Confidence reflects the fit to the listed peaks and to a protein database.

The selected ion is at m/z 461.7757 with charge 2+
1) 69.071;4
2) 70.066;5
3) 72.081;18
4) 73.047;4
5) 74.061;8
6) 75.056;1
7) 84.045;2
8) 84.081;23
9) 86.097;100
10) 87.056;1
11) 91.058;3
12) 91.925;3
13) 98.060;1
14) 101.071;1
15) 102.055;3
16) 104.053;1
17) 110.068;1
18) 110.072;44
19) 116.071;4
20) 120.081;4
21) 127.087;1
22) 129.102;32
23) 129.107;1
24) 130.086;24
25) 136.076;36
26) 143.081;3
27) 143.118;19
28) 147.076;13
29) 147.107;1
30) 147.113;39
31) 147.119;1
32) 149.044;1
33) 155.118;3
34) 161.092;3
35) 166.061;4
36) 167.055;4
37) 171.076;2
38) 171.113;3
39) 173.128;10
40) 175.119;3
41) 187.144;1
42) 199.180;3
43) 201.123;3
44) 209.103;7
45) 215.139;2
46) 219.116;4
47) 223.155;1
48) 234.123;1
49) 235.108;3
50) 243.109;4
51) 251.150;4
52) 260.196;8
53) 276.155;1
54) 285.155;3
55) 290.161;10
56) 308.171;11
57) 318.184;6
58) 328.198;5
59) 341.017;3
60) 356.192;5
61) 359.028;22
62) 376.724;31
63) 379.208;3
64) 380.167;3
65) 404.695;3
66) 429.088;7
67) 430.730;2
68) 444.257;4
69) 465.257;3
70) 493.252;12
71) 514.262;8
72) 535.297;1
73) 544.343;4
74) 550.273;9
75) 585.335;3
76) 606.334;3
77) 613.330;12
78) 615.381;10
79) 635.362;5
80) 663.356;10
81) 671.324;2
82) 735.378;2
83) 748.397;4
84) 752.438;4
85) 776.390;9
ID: GIHAGNIIK
P(correct): 98%
Modified residues: none; Chemical formula: C41H71N13O11; Precursor error: -3.0 ppm; Bond coverage: 6 of 8; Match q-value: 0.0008; Protein: Alanine--tRNA ligase (alaS, A3DKB6); Organism: Acetivibrio thermocellus
Identified fragments:
- K-NH3 immonium, 84.081
- L/I immonium, 86.097
- N immonium, 87.056
- H immonium, 110.072
- y1-H2O+, 129.102
- y1-NH3+, 130.086
- a2+, 143.118
- y1+, 147.113
- b2+, 171.113
- int. HA, 209.103
- int. IH-CO, 223.155
- int. AGN, 243.109
- int. IH, 251.150
- y2+, 260.196
- int. GNI, 285.155
- b3-H2O+, 290.161
- b3+, 308.171
- int. AGNI, 356.192
- y7++, 376.724
- b4+, 379.208
- int. HAGN, 380.167
- y5+, 544.343
- b6+, 550.273
- y6+, 615.381
- a7+, 635.362
- b7+, 663.356
- y7+, 752.438

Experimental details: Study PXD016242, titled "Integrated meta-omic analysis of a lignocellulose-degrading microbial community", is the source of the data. Sample details: organism: SEM1b microbial consortium (Ruminiclostridium thermocellum, Coprothermobacter proteolyticus, Methanothermobacter thermautotrophicus and others); material: cells from culture; medium: spruce cellulose medium; time: 13 h. Cleavage enzyme: trypsin. The fragmentation method was HCD, and the measurements were made on Q Exactive.